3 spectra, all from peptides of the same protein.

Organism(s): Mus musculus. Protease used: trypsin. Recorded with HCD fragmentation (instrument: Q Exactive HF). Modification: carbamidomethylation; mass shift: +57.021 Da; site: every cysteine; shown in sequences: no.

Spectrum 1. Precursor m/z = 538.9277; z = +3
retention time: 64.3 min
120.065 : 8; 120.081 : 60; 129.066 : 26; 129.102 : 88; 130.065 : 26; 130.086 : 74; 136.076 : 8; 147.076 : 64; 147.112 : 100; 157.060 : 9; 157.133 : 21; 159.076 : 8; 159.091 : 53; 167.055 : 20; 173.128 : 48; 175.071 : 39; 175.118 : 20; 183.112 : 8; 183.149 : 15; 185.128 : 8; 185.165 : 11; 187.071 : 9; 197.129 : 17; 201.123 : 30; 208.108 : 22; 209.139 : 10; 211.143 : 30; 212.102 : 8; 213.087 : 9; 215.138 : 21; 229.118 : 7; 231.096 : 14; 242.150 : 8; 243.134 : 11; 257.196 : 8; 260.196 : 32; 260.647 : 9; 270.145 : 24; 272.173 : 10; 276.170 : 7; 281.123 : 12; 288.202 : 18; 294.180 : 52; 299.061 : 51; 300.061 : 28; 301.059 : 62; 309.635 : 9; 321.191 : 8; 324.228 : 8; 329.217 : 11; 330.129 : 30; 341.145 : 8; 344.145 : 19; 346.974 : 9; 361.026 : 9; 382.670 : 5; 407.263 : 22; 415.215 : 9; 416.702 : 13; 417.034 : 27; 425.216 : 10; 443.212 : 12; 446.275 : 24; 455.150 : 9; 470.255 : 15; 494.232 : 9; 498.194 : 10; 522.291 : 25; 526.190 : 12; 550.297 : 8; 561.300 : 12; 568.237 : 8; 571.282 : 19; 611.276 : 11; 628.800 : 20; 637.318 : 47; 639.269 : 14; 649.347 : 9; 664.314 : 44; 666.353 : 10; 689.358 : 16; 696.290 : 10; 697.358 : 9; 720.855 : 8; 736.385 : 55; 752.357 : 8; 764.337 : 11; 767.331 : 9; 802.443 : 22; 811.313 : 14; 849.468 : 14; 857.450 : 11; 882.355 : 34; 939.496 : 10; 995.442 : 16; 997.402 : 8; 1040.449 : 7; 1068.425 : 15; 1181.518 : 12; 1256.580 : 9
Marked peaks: y1 +K at 147.112, y2 +L at 260.196, y3 +W at 446.275, y4 +D at 561.300, y5 +Q at 689.358, y6 +L at 802.443, y7 +H at 939.496, y7++ at 470.255, y9++ +SD at 571.282, y10 +D at 1256.580, y10++ at 628.800, y11++ +A at 664.314, y11+++ at 443.212, y12++ +L at 720.855, b2 +SS at 175.071, y1-H2O at 129.102, y1-NH3 at 130.086, b2-H2O at 157.060, b3-H2O at 270.145, a2 at 147.076, int(DSDH) at 455.150, int(DHLQ) at 494.232, imm(W) at 159.091
Leading candidate: SSLADSDHLQDWLK (near certain)

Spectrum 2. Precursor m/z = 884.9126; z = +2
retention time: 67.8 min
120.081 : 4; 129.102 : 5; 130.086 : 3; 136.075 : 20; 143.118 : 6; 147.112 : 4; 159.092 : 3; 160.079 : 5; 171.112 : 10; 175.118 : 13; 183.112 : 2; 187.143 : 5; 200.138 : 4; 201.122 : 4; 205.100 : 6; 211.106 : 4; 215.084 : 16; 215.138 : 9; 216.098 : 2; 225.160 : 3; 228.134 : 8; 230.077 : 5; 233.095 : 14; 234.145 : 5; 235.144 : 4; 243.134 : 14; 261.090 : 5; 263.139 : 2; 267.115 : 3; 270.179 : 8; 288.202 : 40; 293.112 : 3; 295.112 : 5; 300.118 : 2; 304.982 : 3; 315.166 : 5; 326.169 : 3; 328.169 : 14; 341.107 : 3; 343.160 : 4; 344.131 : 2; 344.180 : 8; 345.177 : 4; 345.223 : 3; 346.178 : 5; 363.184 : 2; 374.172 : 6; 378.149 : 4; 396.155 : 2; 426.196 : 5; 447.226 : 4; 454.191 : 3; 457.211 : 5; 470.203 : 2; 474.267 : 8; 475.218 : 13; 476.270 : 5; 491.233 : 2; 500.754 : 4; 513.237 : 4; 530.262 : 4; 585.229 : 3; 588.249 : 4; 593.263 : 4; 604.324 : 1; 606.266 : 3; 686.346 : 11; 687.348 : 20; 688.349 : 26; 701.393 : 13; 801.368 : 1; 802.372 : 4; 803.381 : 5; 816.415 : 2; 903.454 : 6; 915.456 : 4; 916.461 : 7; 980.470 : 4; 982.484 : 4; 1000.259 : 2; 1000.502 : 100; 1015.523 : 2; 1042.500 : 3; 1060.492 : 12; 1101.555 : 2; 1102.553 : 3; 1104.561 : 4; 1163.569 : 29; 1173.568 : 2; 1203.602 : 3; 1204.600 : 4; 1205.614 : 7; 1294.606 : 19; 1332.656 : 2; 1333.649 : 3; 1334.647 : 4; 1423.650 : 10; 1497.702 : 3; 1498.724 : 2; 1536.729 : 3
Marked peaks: y1 +R at 175.118, y2 +L at 288.202, y4 +AD at 474.267, y6 +QV at 701.393, y7 +D at 816.415, y8 +S at 903.454, y9 +P at 1000.502, y9++ at 500.754, y10 +Y at 1163.569, y11 +M at 1294.606, y12 +E at 1423.650, y13 +I at 1536.729, b2 +MT at 233.095, b3 +I at 346.178, b4 +E at 475.218, b5 +M at 606.266, y9-H2O at 982.484, b2-H2O at 215.084, b3-H2O at 328.169, b4-H2O at 457.211, b5-H2O at 588.249, a2 at 205.100, a4 at 447.226, int(VA-CO) at 143.118, int(VA) at 171.112, int(TI-CO) at 187.143, int(QV-CO) at 200.138, int(TI) at 215.138, int(QV) at 228.134, int(IE) at 243.134, int(EM) at 261.090, int(MY-CO) at 267.115, int(MY) at 295.112, int(PSD) at 300.118, int(TIE-H2O) at 326.169, int(DQV) at 343.160, int(TIE) at 344.180, int(IEM) at 374.172, imm(Y) at 136.075
Leading candidate: MTIEMYPSDQVADLR (near certain)

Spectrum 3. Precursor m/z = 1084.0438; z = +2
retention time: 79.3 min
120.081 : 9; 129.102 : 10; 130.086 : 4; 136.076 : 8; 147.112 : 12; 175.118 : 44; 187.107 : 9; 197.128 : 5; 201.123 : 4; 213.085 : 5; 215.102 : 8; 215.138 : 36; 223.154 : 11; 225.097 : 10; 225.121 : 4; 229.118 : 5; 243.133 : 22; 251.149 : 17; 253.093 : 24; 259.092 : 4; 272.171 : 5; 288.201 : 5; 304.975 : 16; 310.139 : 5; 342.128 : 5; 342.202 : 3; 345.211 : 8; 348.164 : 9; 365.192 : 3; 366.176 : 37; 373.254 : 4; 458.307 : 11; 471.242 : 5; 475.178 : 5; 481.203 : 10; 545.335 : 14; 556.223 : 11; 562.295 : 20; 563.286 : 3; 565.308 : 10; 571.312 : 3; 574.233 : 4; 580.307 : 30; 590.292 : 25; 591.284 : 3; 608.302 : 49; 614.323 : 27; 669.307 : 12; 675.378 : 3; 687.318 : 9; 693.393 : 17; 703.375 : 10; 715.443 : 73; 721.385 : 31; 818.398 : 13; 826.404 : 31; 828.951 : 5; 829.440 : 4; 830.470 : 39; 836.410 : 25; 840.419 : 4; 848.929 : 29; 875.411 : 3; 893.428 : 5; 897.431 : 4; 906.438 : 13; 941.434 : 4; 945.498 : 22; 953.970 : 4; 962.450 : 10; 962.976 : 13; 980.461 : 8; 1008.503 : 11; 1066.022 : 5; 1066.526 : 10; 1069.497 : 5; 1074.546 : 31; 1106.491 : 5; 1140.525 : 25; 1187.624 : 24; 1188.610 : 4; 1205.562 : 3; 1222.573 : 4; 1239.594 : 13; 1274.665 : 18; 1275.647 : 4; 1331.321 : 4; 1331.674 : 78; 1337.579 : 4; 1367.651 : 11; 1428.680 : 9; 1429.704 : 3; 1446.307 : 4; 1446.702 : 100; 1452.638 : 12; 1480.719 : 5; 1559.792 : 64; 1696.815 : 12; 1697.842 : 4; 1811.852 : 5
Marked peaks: y1 +R at 175.118, y2 +L at 288.201, y4 +GL at 458.307, y5 +S at 545.335, y7 +GL at 715.443, y8 +D at 830.470, y9 +D at 945.498, y10 +E at 1074.546, y11 +I at 1187.624, y12 +S at 1274.665, y13 +G at 1331.674, y14 +D at 1446.702, y15 +L at 1559.792, y16++ +H at 848.929, y17 +D at 1811.852, y17++ at 906.438, y18++ +L at 962.976, b2 +EI at 243.133, b4 +LD at 471.242, b5 +H at 608.302, b6 +L at 721.385, b7 +D at 836.410, b8 +G at 893.428, b9 +S at 980.461, b11 +IE at 1222.573, b12++ +D at 669.307, b13 +D at 1452.638, y14-H2O at 1428.680, y16-NH3++ at 840.419, y17-H2O++ at 897.431, y18-H2O++ at 953.970, b2-H2O at 225.121, b5-H2O at 590.292, b6-H2O at 703.375, b7-H2O at 818.398, b8-H2O at 875.411, b9-H2O at 962.450, a2 at 215.138, a5 at 580.307, a6 at 693.393, int(SI) at 201.123, int(HL-CO) at 223.154, int(DH-CO) at 225.097, int(LD) at 229.118, int(HL) at 251.149, int(DH) at 253.093, int(ILD) at 342.202, int(LDH) at 366.176, int(DHLD) at 481.203
Leading candidate: EILDHLDGSIEDDGLSGLLR (near certain)

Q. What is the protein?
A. Ubiquitin carboxyl-terminal hydrolase 34 (Usp34, Q6ZQ93).